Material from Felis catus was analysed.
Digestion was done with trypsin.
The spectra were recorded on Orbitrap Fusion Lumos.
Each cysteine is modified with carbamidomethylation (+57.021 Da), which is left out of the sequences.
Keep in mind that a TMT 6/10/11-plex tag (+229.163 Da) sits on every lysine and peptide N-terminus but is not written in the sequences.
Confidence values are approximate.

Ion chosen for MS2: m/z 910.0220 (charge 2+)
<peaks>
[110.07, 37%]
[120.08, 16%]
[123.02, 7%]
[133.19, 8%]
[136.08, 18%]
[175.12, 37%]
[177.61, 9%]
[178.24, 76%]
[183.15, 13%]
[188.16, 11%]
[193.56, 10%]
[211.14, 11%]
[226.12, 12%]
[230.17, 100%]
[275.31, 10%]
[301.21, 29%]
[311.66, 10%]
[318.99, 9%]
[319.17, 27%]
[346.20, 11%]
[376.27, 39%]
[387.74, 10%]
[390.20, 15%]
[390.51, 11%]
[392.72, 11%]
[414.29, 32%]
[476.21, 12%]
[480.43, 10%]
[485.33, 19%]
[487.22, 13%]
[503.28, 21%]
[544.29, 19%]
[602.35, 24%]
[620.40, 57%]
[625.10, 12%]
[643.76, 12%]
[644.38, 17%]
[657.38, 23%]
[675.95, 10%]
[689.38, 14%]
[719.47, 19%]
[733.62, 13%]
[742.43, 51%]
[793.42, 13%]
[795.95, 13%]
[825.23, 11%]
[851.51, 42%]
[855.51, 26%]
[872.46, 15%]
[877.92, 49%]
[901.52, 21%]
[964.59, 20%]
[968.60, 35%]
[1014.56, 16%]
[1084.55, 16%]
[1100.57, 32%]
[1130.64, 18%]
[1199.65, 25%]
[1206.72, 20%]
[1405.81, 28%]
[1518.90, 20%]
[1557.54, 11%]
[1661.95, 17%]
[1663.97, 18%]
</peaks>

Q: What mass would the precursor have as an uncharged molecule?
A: M = (m/z − 1.00728) × 2 = 1818.029 Da.

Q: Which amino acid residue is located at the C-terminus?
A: Lysine (K).

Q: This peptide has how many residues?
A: It has 12 residues.

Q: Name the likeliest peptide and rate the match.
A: ENALSQLDVPFK
Estimated confidence: 99%

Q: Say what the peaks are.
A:
  376.27 y1
  620.40 y3
  719.47 y4
  544.29 b3
  657.38 b4
  872.46 b6
  1100.57 b8
  1199.65 b9
  120.08 immonium F
  230.17 whole tag

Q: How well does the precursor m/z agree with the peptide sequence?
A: Calculation gives m/z 910.0219, hence an error of +0.1 ppm.

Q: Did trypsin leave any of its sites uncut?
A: Zero missed sites.

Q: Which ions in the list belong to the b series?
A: b3, b4, b6, b8 and b9.